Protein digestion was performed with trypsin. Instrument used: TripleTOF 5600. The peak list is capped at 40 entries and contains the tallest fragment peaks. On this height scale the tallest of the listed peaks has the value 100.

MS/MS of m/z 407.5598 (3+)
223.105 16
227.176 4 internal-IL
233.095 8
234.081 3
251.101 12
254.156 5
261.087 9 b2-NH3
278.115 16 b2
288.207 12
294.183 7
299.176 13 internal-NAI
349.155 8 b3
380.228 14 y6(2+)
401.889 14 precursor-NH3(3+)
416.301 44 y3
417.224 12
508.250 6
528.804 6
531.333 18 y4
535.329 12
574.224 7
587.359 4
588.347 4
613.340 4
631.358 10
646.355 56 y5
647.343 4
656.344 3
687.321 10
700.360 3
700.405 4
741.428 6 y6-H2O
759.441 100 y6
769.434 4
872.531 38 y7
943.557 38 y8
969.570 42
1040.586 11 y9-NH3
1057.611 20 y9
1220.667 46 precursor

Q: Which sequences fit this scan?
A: YNAILDDLRK
Match probability: 0.99